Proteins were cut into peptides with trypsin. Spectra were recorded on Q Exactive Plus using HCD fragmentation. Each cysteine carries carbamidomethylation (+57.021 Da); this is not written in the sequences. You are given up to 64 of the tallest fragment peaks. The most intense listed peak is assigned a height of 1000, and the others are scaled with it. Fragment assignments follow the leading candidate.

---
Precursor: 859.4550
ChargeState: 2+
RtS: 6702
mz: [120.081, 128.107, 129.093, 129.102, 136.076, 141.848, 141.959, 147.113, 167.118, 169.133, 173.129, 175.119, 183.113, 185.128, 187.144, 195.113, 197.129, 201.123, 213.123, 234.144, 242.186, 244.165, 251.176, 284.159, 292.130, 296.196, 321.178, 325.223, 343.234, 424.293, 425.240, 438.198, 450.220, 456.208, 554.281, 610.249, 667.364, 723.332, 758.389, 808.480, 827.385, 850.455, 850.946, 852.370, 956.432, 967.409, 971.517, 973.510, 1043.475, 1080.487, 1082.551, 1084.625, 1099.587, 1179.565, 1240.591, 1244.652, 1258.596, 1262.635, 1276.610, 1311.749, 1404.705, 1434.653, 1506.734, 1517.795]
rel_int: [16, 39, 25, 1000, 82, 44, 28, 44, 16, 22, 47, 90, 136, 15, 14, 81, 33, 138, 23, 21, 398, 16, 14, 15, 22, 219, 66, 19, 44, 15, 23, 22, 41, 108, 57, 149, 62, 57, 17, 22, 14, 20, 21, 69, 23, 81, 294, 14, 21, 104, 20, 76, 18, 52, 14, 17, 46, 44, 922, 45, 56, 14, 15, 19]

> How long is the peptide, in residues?
15 residues in total.

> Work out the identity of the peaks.
147.113	y1
234.144	y2
321.178	y3
450.220	y4
610.249	y5
723.332	y6
852.370	y7
967.409	y8
1080.487	y9
1179.565	y10
1276.610	y11
1404.705	y12
1517.795	y13
201.123	b2
129.102	y1-H2O
1258.596	y11-H2O
183.113	b2-H2O
296.196	b3-H2O
424.293	b4-H2O
173.129	a2
850.455	parent-H2O 2+
850.946	parent-NH3 2+
169.133	internal PV-CO
197.129	internal PV
242.186	internal LK
325.223	internal KPV
343.234	internal TLK
425.240	internal PVLD
554.281	internal PVLDE
667.364	internal PVLDEI

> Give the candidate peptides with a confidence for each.
VTLKPVLDEICESSK
Est. probability: 99%

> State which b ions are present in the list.
b2.

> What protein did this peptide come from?
Ras GTPase-activating protein 2 (Rasa2, P58069), residues 419 to 433.

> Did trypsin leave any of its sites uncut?
Count: 0.